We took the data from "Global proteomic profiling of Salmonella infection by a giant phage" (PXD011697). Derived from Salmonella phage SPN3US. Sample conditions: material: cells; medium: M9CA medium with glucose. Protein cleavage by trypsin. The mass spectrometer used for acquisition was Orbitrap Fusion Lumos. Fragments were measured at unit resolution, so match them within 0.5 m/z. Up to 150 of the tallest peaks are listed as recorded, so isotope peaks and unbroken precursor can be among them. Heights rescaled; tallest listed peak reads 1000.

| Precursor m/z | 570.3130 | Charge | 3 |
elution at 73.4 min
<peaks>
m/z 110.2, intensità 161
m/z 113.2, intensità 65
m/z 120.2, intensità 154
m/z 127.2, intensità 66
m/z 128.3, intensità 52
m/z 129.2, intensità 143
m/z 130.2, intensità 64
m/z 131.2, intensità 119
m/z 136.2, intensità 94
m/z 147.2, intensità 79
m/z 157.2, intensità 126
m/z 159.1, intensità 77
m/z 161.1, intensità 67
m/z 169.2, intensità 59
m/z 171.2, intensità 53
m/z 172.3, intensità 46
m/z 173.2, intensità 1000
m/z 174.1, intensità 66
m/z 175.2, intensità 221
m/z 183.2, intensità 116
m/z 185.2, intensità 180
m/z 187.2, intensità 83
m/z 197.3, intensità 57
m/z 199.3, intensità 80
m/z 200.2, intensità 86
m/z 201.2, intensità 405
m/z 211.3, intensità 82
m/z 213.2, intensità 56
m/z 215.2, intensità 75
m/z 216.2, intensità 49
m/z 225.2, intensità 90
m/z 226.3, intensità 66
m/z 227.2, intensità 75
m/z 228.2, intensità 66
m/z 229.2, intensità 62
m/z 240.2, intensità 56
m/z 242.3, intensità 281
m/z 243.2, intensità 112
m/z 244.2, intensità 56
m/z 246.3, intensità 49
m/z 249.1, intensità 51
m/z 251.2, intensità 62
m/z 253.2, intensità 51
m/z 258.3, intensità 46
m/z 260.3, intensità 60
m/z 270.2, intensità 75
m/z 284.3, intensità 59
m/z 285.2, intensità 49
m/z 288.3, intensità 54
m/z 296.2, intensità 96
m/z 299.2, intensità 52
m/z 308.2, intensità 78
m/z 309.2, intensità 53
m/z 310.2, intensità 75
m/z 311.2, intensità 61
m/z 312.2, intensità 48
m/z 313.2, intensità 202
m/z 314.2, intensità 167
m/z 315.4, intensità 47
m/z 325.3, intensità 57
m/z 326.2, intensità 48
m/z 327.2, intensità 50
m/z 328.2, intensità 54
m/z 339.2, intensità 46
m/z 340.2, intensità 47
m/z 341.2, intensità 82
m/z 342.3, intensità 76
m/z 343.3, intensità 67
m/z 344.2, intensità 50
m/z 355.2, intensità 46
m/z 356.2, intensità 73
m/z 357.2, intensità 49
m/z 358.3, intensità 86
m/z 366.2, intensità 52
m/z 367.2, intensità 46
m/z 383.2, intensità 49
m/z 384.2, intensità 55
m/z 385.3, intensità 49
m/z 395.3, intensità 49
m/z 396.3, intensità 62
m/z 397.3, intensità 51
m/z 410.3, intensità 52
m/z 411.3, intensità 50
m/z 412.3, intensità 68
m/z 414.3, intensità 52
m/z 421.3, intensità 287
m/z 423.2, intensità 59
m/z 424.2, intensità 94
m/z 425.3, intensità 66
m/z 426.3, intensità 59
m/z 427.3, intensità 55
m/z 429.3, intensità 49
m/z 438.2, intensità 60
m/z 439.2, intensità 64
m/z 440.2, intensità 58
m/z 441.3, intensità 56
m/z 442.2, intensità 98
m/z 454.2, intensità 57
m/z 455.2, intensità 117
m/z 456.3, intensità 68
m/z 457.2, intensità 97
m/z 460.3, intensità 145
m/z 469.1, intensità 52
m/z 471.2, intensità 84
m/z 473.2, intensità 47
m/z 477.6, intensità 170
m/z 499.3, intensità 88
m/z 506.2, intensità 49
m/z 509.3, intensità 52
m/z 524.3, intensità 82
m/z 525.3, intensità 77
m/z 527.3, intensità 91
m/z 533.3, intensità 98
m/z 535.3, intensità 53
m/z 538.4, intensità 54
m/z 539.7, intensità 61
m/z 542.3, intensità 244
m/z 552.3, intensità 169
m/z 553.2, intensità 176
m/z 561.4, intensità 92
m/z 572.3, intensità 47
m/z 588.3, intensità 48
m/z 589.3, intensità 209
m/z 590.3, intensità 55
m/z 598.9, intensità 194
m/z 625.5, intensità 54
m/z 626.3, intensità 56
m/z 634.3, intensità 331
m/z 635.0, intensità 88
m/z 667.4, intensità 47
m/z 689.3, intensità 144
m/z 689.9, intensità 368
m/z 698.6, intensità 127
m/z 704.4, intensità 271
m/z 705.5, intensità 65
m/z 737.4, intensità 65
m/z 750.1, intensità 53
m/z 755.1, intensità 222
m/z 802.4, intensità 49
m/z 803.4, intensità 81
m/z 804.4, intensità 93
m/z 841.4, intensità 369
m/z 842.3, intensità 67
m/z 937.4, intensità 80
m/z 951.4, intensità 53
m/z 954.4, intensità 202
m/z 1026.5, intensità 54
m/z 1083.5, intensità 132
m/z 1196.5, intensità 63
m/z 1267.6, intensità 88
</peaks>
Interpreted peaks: 175.2 is y1, 460.3 is y4, 589.3 is y5, 704.4 is y6, 841.4 is y7, 421.3 is y7²⁺, 954.4 is y8, 477.6 is y8²⁺, 1083.5 is y9, 542.3 is y9²⁺, 598.9 is y10²⁺, 1267.6 is y11, 634.3 is y11²⁺, 698.6 is y12²⁺, 755.1 is y13²⁺, 201.2 is b2, 442.2 is b4, 626.3 is b6, 341.2 is y3-H2O, 533.3 is y9-H2O²⁺, 296.2 is b3-H2O, 424.2 is b4-H2O, 173.2 is a2, 110.2 is imm. H, 590.3 is y5+i, 705.5 is y6+i, 842.3 is y7+i
Suggested sequence: SILQALELHDETLAR (prob. 0.99)
Monoisotopic mass: 1707.9155 Da; Precursor mass error: +0.9 ppm; Bond coverage: 11 of 14